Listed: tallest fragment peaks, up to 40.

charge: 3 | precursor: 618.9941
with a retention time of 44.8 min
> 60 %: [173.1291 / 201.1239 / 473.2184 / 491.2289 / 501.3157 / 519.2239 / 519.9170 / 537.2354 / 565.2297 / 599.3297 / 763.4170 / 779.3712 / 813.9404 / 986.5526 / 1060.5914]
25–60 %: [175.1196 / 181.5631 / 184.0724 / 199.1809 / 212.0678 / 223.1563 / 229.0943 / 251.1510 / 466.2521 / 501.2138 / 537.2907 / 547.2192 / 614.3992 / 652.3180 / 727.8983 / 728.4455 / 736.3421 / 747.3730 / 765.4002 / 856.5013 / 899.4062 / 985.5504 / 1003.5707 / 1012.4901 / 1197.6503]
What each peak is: 1060.5914 y9 | 986.5526 y8-NH3 | 501.3157 y4 | 491.2289 b9-H2O^2+ | 763.4170 y13^2+ | 599.3297 y10^2+ | 813.9404 y14^2+ | 175.1196 y1 | 727.8983 y12^2+ | 1197.6503 y10 | 856.5013 y7 | 229.0943 b2 | 212.0678 b2-NH3 | 728.4455 y6 | 614.3992 y5 | 1003.5707 y8
Best hit: NNTASK[Acetyl]HGFQNINVLR
Estimated confidence: 0.99
Modified residues: acetylation on K6 | Precursor error: +5.8 ppm | Intensity explained: 42% | Bond coverage: 11 of 15 | Protein: tRNA (guanine-N(7)-)-methyltransferase (TRM8, Q12009) | Protein positions: 144-159 | Taxon: Saccharomyces cerevisiae

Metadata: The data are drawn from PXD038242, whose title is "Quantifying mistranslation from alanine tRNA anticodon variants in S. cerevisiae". Sampled organism(s): Saccharomyces cerevisiae. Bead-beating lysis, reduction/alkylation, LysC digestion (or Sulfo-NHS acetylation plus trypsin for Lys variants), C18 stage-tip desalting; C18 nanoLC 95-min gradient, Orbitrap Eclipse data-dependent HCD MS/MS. Recorded for this sample: material: cells; medium: medium lacking leucine and uracil. The proteins had been digested by trypsin. Instrument = Orbitrap Eclipse; fragmentation = HCD.